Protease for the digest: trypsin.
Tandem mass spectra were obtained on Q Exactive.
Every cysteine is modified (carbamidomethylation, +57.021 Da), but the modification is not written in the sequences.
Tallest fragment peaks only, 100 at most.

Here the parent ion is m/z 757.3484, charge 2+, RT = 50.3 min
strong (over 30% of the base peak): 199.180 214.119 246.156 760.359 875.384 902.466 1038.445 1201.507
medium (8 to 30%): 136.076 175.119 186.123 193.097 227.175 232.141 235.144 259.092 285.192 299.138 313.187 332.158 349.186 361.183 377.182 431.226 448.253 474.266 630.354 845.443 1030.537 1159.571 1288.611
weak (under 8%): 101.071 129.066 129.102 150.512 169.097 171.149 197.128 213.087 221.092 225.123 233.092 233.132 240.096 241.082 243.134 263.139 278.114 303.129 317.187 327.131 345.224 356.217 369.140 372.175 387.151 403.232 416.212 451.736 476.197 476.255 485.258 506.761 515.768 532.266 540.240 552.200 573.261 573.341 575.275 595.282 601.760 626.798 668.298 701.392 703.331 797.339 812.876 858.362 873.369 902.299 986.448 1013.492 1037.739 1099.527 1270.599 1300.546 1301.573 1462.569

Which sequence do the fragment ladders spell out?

The precursor ion (m/z 757.3484, charge 2+) has a neutral mass of 1512.682 Da.

y ladder, read from the C-terminal end, beginning with water plus a proton (19.018):
y1 175.119: +156.101 = R
y2 246.156: +71.037 = A
y3 361.183: +115.027 = D
y5 575.275: +214.092 = tentatively D + V, order unknown
y6 703.331: +128.056 = Q
y7 760.359: +57.028 = G
y8 875.384: +115.025 = D
y9 1038.445: +163.061 = Y
y10 1201.507: +163.062 = Y
MH+ minus the last y ion: 312.18 = possibly R + R

From the N-terminus, the b series, with one proton (1.007) as its origin:
b? 214.119: +213.112 = tentatively G + R, or N + V, order unknown
b? 313.187: +99.068 = V
b? 476.255: +163.068 = Y

From these steps alone: [gap 213.112]VYYDGQ[gap 214.092]DAR.

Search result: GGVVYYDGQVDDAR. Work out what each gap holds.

GGV weighs 213.111, for the gap of 213.112.
VD weighs 214.095, for the gap of 214.092.
Total: 1512.684 Da calculated, 1512.682 Da from the precursor.

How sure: 99%
Assignments:
- y9, 1038.445
- y10, 1201.507
- b3, 214.119
- y8, 875.384
- y7, 760.359
- y2, 246.156
- b4, 313.187
- immonium Y, 136.076
- a4, 285.192
- y3, 361.183
- VY-CO internal, 235.144
- y1, 175.119
- YY-CO internal, 299.138
- a3, 186.123
- a5, 448.253
- immonium Q, 101.071
- VY internal, 263.139
- y5, 575.275
- y6, 703.331
- b5, 476.255
- y8-NH3, 858.362
- YY internal, 327.131
Looks chimeric with: LIEEQGSGAGVEIGR (2+, m/z 757.89): b2 227.175, y2 232.141, y3 345.224, b3 356.217, y4 474.266, b4 485.258, y6 630.354, y7 701.392, y9 845.443, y10 902.466, y12 1159.571, y13 1288.611